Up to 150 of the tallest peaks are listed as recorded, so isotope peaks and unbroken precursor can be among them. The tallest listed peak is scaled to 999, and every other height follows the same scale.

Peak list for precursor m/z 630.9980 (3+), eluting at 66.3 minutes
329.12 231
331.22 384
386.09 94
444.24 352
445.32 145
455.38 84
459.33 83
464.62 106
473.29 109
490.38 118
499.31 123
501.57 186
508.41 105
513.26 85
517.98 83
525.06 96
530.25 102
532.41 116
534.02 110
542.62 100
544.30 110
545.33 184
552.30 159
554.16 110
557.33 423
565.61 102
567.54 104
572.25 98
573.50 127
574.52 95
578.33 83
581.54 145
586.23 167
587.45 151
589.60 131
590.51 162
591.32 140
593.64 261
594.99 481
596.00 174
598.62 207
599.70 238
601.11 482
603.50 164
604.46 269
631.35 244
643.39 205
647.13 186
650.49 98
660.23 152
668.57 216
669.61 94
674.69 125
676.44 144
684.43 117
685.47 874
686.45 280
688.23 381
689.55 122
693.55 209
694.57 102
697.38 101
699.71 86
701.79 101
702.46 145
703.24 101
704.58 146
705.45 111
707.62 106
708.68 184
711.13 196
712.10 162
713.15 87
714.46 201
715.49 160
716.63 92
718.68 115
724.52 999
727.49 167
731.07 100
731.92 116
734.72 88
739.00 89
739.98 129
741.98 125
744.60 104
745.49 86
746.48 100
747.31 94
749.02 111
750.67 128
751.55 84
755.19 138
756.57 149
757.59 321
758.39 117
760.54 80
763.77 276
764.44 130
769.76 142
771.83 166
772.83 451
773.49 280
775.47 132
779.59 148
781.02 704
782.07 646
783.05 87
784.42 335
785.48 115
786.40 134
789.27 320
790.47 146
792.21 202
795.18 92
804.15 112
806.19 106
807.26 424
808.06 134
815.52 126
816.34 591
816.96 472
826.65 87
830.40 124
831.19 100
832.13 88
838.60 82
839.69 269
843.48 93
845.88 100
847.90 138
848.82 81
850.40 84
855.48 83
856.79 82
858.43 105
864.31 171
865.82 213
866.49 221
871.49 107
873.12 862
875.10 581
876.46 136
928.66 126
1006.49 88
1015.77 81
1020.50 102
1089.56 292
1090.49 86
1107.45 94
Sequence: AAADPFDTSSGSVQLIAIK
Confidence: near certain
Mods: none; Elemental formula: C83H135N21O29; Calculated monoisotopic mass: 1889.9735 Da; Error: -0.7 ppm; Share of listed intensity explained: 29%; Bonds covered: 13 of 18; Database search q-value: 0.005; Order taken from the database: A3-D4, P5-D7, S10-G11
Fragment assignments: 329.12: b4, 331.22: y3, 444.24: y4, 445.32: y4 13C, 508.41: y10 2+, 557.33: y5, 685.47: y6, 686.45: y6 13C, 688.23: b7, 724.52: b15 2+, 781.02: b16 2+, 784.42: y7, 785.48: y7 13C, 789.27: b8, 790.47: b8 13C, 816.34: b17 2+, 871.49: y8, 873.12: b18 2+, 875.10: y17 2+, 1107.45: b12

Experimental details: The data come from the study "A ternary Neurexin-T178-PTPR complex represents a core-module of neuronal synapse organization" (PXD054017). The study's record names Mus musculus and Rattus norvegicus. Sample details: material: brain membrane fraction; treatment: affinity purification with anti-NRX1A; method: Orbitrap Elite, CID top10. Peptides were generated by digestion with trypsin. The technique used to fragment the peptides was CID. Fragment tolerance: 0.5 m/z.